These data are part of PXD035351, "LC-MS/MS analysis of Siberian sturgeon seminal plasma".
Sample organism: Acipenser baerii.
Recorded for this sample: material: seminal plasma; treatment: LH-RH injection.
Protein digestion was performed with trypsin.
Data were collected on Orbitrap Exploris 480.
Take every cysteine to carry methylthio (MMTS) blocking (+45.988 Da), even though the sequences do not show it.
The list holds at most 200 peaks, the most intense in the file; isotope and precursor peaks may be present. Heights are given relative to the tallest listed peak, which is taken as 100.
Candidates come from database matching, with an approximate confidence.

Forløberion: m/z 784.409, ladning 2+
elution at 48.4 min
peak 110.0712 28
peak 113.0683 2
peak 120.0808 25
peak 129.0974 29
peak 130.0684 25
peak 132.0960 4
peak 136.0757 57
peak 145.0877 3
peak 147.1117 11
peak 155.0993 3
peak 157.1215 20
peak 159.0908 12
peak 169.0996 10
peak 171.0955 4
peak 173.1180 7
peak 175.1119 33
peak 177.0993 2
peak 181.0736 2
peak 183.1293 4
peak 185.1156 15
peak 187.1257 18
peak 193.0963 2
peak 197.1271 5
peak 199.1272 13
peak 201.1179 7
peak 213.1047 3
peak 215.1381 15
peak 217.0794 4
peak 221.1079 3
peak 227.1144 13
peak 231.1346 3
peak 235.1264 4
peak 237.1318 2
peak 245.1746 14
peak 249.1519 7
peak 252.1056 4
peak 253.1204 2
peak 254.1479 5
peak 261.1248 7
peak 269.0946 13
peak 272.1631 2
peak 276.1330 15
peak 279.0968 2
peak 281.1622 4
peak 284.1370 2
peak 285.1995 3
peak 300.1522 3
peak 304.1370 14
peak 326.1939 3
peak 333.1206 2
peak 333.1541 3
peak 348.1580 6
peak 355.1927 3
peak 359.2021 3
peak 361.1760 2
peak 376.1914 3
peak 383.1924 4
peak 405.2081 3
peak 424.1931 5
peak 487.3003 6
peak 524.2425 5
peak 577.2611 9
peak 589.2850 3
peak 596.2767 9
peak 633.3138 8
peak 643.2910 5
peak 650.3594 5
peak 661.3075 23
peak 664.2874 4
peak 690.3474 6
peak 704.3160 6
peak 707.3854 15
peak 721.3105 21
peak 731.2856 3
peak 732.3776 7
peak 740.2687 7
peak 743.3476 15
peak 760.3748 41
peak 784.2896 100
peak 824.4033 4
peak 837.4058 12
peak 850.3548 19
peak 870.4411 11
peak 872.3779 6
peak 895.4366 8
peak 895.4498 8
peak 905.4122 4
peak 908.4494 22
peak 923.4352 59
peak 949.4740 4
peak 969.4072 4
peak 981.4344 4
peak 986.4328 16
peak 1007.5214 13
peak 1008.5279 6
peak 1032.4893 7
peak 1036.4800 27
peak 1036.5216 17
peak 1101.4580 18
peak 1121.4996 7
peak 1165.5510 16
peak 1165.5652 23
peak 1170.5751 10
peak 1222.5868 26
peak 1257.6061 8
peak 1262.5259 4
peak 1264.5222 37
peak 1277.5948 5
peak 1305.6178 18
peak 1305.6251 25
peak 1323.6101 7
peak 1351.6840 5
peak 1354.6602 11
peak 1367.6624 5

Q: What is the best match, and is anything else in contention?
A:
1) ALSDHHVYLEGTLL, 0.99

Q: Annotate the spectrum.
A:
* 923.4352 = b(8)
* 136.0757 = immonium Y
* 760.3748 = b(7)
* 110.0712 = immonium H
* 1222.5868 = b(11)
* 1305.6251 = b(12)-H2O
* 1165.5652 = b(10)
* 661.3075 = b(6)
* 1036.5216 = b(9)
* 633.3138 = a(6)
* 895.4366 = a(8)
* 732.3776 = a(7)
* 1008.5279 = a(9)
* 254.1479 = b(3)-H2O
* 524.2425 = b(5)
* 643.2910 = b(6)-H2O
* 272.1631 = b(3)